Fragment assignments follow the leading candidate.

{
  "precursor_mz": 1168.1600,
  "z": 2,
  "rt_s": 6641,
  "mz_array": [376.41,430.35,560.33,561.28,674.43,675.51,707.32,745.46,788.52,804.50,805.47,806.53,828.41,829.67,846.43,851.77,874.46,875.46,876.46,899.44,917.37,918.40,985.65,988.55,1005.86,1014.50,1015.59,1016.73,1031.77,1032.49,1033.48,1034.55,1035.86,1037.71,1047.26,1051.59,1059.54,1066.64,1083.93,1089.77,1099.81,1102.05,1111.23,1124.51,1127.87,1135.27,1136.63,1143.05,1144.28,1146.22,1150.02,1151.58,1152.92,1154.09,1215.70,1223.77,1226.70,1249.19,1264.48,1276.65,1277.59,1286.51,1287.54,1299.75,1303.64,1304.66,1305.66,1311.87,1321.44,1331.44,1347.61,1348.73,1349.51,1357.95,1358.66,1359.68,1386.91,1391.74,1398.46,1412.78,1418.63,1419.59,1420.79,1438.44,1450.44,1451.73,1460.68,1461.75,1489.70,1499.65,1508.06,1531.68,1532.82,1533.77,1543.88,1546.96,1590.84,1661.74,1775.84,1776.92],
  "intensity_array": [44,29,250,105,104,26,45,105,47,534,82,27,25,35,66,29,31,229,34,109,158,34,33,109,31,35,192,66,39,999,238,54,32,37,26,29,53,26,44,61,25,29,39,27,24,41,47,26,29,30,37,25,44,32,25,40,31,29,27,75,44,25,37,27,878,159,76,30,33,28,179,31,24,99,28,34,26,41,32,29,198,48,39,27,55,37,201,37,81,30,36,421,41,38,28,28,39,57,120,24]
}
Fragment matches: 376.41 is y1 | 560.33 is y3 | 707.32 is y4 | 804.50 is y5 | 875.46 is y6 | 988.55 is y7 | 1059.54 is y8 | 1303.64 is y10 | 1418.63 is y11 | 1489.70 is y12 | 1590.84 is y13 | 1661.74 is y14 | 674.43 is b4 | 745.46 is b5 | 846.43 is b6 | 917.37 is b7 | 1032.49 is b8 | 1276.65 is b10 | 1347.61 is b11 | 1460.68 is b12 | 1531.68 is b13 | 1775.84 is b15 | 828.41 is b6-H2O | 899.44 is b7-H2O | 1014.50 is b8-H2O | 675.51 is b4 13C | 805.47 is y5 13C | 876.46 is y6 13C | 918.40 is b7 13C | 1033.48 is b8 13C | 1277.59 is b10 13C | 1304.66 is y10 13C | 1348.73 is b11 13C | 1419.59 is y11 13C | 1461.75 is b12 13C | 1532.82 is b13 13C | 1776.92 is b15 13C
Top candidate: [TMT6plex]-TTELATADPFALAPFPSK[TMT6plex] [secure]
Formula: C103[13C]8H173N21[15N]2O31 | Calculated mass: 2334.2877 Da | Backbone bonds with an ion: 12 of 17 | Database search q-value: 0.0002

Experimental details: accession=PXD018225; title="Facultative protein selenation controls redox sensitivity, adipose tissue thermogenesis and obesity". The biological source of the sample is Mus musculus. The protease used was trypsin. Data were collected with CID fragmentation on LTQ Orbitrap Velos. Fragments were measured at unit resolution, so match them within 0.5 m/z.